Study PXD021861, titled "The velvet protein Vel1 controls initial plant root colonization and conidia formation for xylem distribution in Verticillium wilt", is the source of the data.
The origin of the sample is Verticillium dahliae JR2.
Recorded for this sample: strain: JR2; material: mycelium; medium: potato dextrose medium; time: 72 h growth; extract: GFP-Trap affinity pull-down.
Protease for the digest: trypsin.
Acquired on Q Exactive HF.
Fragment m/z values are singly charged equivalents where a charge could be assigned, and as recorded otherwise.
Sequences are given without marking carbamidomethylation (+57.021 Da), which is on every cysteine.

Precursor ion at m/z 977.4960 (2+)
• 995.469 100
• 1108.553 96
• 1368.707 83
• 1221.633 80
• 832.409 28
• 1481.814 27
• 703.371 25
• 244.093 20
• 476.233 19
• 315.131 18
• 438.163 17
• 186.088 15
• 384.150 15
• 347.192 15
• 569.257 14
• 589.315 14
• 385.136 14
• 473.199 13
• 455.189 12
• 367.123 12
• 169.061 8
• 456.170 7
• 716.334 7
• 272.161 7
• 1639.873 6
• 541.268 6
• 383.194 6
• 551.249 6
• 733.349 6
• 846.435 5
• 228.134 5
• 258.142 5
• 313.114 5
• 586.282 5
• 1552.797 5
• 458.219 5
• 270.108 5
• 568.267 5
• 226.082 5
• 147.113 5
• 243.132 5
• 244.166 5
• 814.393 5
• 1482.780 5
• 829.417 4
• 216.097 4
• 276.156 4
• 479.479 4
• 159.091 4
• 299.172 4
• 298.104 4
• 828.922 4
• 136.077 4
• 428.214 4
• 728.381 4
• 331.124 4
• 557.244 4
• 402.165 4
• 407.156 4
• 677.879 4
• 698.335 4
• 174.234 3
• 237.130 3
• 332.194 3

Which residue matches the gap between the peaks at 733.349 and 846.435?
gap=113.086; residue=leucine or isoleucine (L/I); residue mass=113.084

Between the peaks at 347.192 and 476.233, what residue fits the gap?
The observed gap, 129.041, agrees with the residue mass of glutamate (E), 129.043.

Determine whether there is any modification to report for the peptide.
No reportable modification.

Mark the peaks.
147.113 y1+, 276.156 y2+, 347.192 y3+, 476.233 y4+, 589.315 y5+, 703.371 y6+, 832.409 y7+, 995.469 y8+, 1108.553 y9+, 1221.633 y10+, 1368.707 y11+, 1481.814 y12+, 1552.797 y13+, 1639.873 y14+, 186.088 b2+, 315.131 b3+, 402.165 b4+, 473.199 b5+, 586.282 b6+, 733.349 b7+, 846.435 b8+, 258.142 y2-H2O+, 458.219 y4-H2O+, 814.393 y7-H2O+, 169.061 b2-NH3+, 298.104 b3-NH3+, 384.150 b4-H2O+, 385.136 b4-NH3+, 455.189 b5-H2O+, 456.170 b5-NH3+, 568.267 b6-H2O+, 569.257 b6-NH3+, 716.334 b7-NH3+, 829.417 b8-NH3+, 216.097 int(NE-CO), 226.082 int(NE-H2O), 228.134 int(NL), 243.132 int(LE), 244.093 int(NE), 272.161 int(SAL), 313.114 int(NES-H2O), 331.124 int(NES), 332.194 int(ALF), 407.156 int(YEN), 428.214 int(NLEA), 136.077 immonium Y

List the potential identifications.
  ANESALFLLYENLEAEK: 0.99

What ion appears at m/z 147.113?
For m/z 147.113, the assignment is y1+: the last residue (K), charge 1+.

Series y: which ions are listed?
y1, y2, y3, y4, y5, y6, y7, y8, y9, y10, y11, y12, y13 and y14.

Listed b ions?
b2, b3, b4, b5, b6, b7 and b8.

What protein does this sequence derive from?
K Homology domain-containing protein (BJF96_g4430, A0A2J8E6H0), residues 350 to 366.